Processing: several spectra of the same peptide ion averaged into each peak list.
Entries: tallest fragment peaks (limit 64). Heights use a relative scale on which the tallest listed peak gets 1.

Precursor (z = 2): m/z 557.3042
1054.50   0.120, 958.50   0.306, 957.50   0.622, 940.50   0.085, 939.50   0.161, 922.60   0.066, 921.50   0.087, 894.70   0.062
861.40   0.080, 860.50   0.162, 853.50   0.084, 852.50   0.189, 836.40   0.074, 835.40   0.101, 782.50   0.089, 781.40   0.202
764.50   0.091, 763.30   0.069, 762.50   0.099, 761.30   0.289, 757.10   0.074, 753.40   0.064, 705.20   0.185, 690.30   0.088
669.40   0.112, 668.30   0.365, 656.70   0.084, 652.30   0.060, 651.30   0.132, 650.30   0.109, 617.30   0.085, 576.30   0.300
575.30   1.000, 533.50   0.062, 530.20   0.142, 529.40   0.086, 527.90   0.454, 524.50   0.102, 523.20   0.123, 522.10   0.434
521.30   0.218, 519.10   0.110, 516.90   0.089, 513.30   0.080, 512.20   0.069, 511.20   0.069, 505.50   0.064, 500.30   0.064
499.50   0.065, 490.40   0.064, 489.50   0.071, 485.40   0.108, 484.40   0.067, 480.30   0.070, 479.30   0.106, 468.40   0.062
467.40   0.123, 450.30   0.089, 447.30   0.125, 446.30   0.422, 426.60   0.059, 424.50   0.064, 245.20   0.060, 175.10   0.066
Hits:
1. RPVADEIASR: very strong
Formula: C46H80N16O16; Monoisotopic mass: 1112.5938 Da; Share of listed intensity explained: 60%; Cleavages seen: 9 of 9; Protein: Glutathione transport system permease protein GsiC (gsiC, P75798); Residues: 85-94; Organism: Escherichia coli; Residues the ladder does not order: none
Peak identities:
175.10 → y1
245.20 → y2-NH3
446.30 → y4
447.30 → y4 13C
479.30 → y9^2
511.20 → a5
521.30 → b5-H2O
575.30 → y5
576.30 → y5 13C
650.30 → b6-H2O
651.30 → b6-NH3
652.30 → b6-NH3 13C
668.30 → b6
669.40 → b6 13C
690.30 → y6
753.40 → a7
761.30 → y7
781.40 → b7
782.50 → b7 13C
835.40 → b8-NH3
852.50 → b8
853.50 → b8 13C
860.50 → y8
861.40 → y8 13C
921.50 → b9-H2O
939.50 → b9
957.50 → y9
958.50 → y9 13C

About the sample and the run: Organism(s): Escherichia coli. MS2 fragmentation method: CID. Fragment tolerance: 0.5 m/z.